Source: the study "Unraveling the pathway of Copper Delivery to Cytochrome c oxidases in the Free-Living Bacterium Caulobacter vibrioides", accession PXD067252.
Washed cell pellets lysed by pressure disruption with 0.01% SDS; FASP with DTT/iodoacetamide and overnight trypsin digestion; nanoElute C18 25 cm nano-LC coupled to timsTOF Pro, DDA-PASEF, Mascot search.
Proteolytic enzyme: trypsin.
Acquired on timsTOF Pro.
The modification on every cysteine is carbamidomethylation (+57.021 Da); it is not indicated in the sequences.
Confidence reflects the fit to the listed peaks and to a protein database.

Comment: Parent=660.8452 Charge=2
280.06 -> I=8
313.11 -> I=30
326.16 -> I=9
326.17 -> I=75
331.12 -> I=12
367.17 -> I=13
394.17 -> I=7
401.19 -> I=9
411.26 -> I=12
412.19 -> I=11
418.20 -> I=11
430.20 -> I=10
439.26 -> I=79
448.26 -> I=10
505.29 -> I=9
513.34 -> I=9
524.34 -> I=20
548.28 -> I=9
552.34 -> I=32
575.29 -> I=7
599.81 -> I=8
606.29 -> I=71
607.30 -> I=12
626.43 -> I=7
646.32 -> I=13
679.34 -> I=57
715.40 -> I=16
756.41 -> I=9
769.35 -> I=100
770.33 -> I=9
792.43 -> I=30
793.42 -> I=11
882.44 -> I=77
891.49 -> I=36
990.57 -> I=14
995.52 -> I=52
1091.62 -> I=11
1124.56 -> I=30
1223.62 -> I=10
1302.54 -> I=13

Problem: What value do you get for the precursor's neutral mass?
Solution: 1319.676 Da, found by subtracting 1.00728 from the m/z and multiplying the difference by 2.

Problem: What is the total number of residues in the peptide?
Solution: The peptide is 13 residues long.

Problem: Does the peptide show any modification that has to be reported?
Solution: The answer is no.

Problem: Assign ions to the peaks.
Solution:
313.11 b3-H2O
331.12 b3
412.19 b4-H2O
430.20 b4
448.26 y4
575.29 y6-NH3
679.34 y7
792.43 y8
891.49 y9
990.57 y10
1091.62 y11

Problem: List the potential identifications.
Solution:
#1 NDTVVLSSGMIGK: 99%
Probably co-isolated: PVELLYSTGADR (2+, m/z 660.84): b3 326.17, y4 418.20, b4 439.26, b5 552.34, y6 606.29, b6 715.40, y7 769.35, y8 882.44, y9 995.52, y10 1124.56, y11 1223.62